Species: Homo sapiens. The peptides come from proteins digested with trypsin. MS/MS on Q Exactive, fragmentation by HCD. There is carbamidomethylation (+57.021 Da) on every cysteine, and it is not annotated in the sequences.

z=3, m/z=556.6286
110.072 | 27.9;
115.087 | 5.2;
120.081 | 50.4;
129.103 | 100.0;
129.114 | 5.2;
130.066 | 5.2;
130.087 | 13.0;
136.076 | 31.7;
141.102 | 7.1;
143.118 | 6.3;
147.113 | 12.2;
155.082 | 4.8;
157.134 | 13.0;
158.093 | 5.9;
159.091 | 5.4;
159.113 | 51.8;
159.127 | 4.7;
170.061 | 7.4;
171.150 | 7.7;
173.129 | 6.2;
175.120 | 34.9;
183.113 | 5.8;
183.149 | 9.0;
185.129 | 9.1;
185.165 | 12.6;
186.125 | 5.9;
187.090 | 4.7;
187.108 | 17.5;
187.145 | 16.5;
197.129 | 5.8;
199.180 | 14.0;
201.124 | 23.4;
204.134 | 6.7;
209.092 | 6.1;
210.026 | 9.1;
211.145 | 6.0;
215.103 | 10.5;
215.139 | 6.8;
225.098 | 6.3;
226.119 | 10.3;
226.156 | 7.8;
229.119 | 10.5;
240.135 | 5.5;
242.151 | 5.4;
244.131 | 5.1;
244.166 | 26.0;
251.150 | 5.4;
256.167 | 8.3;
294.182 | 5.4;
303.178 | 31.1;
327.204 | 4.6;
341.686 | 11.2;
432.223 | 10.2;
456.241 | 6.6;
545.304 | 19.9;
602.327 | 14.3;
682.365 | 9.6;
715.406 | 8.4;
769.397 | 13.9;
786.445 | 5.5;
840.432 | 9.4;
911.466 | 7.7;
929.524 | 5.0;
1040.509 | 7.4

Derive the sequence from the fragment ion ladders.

The precursor appears at m/z 556.6286 with charge 3+; its neutral mass is 1666.864 Da.

Series: y; read from: C-terminus; start: water plus a proton (19.018):
y1 175.120: +156.102 = R
y2 303.178: +128.058 = Q
y3 432.223: +129.045 = E
y4 545.304: +113.081 = L/I
y5 682.365: +137.061 = H
y6 769.397: +87.032 = S
y7 840.432: +71.035 = A
y8 911.466: +71.034 = A
y9 1040.509: +129.043 = E
Going from the last y ion to the whole peptide (MH+): 627.36 = a stretch of undetermined residues

So far the sequence reads <gap 627.36>EAASHLEQR, with masses in place of the unread parts. Each L may be isoleucine.

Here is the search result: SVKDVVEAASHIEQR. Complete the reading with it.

SVKDVV accounts for the 627.36 gap (calc. 627.359).
The peptide's calculated mass is 1666.864 Da.

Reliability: confident
Interpreted peaks:
110.072: H immonium
129.114: R immonium
158.093: y1-17
159.113: a2
175.120: y1
187.108: b2
303.178: y2
341.686: y5^2
432.223: y3
456.241: y8^2
545.304: y4
682.365: y5
769.397: y6
840.432: y7
911.466: y8
1040.509: y9